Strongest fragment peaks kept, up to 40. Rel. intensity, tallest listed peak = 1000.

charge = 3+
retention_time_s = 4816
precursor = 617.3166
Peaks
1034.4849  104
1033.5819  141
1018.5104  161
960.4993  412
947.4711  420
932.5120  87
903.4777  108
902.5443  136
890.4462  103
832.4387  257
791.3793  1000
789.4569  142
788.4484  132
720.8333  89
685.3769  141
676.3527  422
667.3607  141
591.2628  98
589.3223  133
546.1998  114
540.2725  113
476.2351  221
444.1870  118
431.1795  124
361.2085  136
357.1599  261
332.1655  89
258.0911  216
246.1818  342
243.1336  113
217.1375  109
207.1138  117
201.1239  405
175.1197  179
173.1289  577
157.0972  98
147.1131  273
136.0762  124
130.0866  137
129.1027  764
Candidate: KLPC(+57.02)VSFAGVDSLDDVK
Match probability: 99%
Calculated monoisotopic mass: 1848.9292 Da
Error: -0.6 ppm
Precursor neutral mass: 1848.928 Da
Order not fixed by the main ion series: K1-S6
Interpreted peaks:
y1	147.1131
y2	246.1818
y3	361.2085
y4	476.2351
y5	589.3223
y6	676.3527
y7	791.3793
y8	890.4462
y9	947.4711
y10	1018.5104
b6	685.3769
b7	832.4387
b8	903.4777
b9	960.4993
y1-H2O	129.1027
y1-NH3	130.0866
b6-H2O	667.3607
internal-GV	157.0972
internal-SL-CO	173.1289
internal-SL	201.1239
internal-PC(+57.02)	258.0911
internal-PC(+57.02)V	357.1599
internal-DSLD	431.1795
internal-PC(+57.02)VSF	591.2628

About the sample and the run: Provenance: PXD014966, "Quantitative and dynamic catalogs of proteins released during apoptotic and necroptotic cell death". The sample originates from Homo sapiens. Sample details: time: 7 h; method: label-free. The proteins underwent trypsin digestion. Fragmentation technique: HCD.